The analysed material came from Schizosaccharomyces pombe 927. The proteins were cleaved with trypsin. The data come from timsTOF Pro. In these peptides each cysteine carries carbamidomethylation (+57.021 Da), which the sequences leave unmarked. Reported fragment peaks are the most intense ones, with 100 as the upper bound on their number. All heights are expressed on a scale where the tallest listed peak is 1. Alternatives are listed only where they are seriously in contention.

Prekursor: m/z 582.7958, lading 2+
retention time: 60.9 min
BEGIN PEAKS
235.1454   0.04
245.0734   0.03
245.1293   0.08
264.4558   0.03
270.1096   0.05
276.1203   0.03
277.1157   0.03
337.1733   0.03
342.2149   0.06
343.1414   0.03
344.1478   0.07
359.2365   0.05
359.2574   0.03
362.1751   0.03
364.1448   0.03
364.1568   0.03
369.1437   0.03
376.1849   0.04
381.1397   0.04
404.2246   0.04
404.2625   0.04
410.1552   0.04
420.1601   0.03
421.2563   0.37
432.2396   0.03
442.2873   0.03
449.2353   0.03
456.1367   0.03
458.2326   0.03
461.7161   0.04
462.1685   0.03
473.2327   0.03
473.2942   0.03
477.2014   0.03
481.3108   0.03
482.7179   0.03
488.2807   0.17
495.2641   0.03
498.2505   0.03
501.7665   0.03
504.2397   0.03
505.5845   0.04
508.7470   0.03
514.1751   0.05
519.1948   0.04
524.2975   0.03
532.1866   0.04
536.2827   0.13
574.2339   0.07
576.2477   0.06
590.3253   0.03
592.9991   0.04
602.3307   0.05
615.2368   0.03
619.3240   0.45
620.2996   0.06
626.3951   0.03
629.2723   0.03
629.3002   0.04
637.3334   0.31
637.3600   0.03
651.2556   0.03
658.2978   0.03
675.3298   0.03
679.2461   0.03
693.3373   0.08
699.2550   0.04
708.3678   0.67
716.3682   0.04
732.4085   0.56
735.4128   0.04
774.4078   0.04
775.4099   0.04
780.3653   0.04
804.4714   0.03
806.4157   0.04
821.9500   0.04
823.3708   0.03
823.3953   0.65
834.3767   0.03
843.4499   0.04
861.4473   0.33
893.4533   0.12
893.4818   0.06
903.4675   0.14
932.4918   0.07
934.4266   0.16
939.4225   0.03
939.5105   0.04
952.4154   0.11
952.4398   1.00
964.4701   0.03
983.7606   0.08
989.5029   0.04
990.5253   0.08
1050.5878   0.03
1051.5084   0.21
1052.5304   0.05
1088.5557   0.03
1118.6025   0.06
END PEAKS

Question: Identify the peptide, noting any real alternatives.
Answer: LVEDATDFVR (confidence 0.99)

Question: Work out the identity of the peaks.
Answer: VED internal (344.1478), y3+ (421.2563), y4+ (536.2827), y5-H2O+ (619.3240), y5-NH3+ (620.2996), y5+ (637.3334), y6+ (708.3678), y7+ (823.3953), y8-H2O+ (934.4266), y8+ (952.4398), y9+ (1051.5084)
Further peaks fit a co-eluting peptide: SSGAEIMEAIR, 2+, precursor 582.29. Ions: y4+ (488.2807), y6+ (732.4085), y7+ (861.4473), y8+ (932.4918), y9+ (989.5029)